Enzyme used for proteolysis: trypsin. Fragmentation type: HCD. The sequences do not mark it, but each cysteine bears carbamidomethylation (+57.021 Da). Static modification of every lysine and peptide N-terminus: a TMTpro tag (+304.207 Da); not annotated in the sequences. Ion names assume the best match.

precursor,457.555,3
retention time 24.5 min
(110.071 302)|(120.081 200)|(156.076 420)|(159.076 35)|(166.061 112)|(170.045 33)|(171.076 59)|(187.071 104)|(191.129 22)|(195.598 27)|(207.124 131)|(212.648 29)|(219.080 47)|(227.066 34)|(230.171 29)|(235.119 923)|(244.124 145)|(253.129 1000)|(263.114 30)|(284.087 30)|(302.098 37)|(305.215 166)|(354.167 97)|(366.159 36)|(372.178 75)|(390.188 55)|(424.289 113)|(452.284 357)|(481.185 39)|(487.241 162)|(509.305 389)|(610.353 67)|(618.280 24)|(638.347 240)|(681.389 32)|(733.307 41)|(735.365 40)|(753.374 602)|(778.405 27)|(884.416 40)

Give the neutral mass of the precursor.
The expression (m/z − 1.00728) × 3 evaluates to 1369.643 Da.

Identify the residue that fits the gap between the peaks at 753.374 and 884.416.
Spacing 131.042 -> methionine (M), residue mass 131.040.

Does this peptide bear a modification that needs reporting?
Nope.

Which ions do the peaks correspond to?
ion	m/z
imm(H)	110.071
imm(F)	120.081
y1	156.076
internal GE-CO	159.076
internal GE	187.071
y3²⁺	195.598
y2-H2O	235.119
y4²⁺	244.124
y2	253.129
internal GED-H2O	284.087
internal GED	302.098
whole tag	305.215
internal MPH	366.159
y3-H2O	372.178
y3	390.188
a1	424.289
b1	452.284
internal DMPH	481.185
y4	487.241
b2	509.305
a3	610.353
y5	618.280
b3	638.347
y6	733.307
b4-H2O	735.365
b4	753.374
b5	884.416

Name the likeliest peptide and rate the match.
* FGEDMPHPH: secure, 99%

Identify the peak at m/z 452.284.
mz=452.284; ion=b1; description=the first residue (F), charge 1+

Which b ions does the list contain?
b1, b2, b3, b4 and b5.